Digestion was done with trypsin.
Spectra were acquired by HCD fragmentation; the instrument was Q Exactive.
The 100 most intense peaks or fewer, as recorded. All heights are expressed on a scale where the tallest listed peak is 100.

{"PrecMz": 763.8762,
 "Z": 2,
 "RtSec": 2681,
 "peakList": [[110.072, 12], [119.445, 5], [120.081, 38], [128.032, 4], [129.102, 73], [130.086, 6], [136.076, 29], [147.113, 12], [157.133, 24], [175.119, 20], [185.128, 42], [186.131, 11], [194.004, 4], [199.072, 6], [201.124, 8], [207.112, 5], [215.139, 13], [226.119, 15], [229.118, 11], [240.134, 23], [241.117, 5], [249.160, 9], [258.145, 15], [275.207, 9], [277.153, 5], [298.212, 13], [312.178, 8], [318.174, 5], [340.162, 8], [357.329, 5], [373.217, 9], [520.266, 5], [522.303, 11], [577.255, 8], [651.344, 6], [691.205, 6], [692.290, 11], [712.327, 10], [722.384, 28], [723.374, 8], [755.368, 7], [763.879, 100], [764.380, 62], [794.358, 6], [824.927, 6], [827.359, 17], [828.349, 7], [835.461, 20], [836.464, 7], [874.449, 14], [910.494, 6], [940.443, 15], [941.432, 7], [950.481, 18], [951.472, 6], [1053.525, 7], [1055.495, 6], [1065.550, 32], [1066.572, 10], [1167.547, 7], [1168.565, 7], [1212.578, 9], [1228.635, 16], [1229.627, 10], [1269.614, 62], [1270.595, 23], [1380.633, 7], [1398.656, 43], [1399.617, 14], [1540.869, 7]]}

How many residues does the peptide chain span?
It has 13 residues.

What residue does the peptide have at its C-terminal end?
That is arginine (R).

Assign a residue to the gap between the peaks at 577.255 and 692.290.
A residue mass of 115.027, that of aspartate (D), matches the observed gap of 115.035.

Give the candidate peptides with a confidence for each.
KEGFDDIAESFIR
Match confidence: 0.99

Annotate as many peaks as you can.
- 763.88: p²⁺
- 764.38: p²⁺ isotope
- 1269.61: y11
- 1398.66: y12
- 120.08: immonium F
- 722.38: y6
- 240.13: b2-H2O
- 835.46: y7
- 175.12: y1
- 950.48: y8
- 258.15: b2
- 522.30: y4
- 692.29: b6
- 1212.58: y10
- 577.26: b5
- 1380.63: y12-H2O
- 836.46: y7 isotope
- 755.37: p-NH3²⁺
- 651.34: y5
- 241.12: b2-NH3

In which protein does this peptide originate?
Rubredoxin (HMP0721_2223, E6MJN8, Pseudoramibacter alactolyticus), residues 119 to 131.